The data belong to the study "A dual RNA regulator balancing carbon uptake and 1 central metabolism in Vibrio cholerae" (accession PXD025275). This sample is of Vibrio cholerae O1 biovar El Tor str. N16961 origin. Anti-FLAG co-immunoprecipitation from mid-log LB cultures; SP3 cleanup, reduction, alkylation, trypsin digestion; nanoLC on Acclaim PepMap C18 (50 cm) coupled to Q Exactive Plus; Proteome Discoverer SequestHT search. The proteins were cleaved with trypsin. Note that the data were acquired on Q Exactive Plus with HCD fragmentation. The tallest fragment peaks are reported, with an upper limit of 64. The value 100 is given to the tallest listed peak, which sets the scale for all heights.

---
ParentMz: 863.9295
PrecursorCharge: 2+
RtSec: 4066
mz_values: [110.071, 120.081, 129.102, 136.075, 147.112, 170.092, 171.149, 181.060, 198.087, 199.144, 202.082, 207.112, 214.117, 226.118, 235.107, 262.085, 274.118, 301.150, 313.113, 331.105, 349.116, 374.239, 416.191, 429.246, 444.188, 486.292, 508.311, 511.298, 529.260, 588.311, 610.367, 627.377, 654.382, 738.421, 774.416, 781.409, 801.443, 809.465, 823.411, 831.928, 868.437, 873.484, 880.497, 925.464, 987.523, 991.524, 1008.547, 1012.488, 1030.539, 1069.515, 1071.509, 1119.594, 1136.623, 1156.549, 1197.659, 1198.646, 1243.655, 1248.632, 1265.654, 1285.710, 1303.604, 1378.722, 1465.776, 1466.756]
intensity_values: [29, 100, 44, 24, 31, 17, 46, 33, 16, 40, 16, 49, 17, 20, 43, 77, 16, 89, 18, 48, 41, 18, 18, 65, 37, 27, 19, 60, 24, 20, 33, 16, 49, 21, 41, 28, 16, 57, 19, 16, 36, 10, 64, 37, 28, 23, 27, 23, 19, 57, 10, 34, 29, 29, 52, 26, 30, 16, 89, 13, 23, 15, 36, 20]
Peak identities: 147.112 (y1 +K) | 374.239 (y3 +QV) | 511.298 (y4 +H) | 610.367 (y5 +V) | 738.421 (y6 +Q) | 809.465 (y7 +A) | 880.497 (y8 +A) | 1008.547 (y9 +Q) | 1136.623 (y10 +Q) | 1265.654 (y11 +E) | 1378.722 (y12 +I) | 1465.776 (y13 +S) | 262.085 (b2 +NM(ox)) | 349.116 (b3 +S) | 129.102 (y1-H2O) | 991.524 (y9-NH3) | 1119.594 (y10-NH3) | 1248.632 (y11-NH3) | 198.087 (b2-CH4SO) | 331.105 (b3-H2O) | 444.188 (b4-H2O) | 831.928 (precursor-CH4SO^2) | 110.071 (imm H)
Suggested sequence: NM(ox)SIEQQAAQVHQVK (0.99)
PTMs: oxidation on M2 | Formula: C71H119N23O25S | Monoisotopic mass: 1725.8468 Da | Mass error: -1.4 ppm | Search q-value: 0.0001 | From protein: Inosine-5'-monophosphate dehydrogenase (guaB, Q9KTW3) | Location: 75-89 | Species: Vibrio cholerae | Measured neutral mass: 1725.844 Da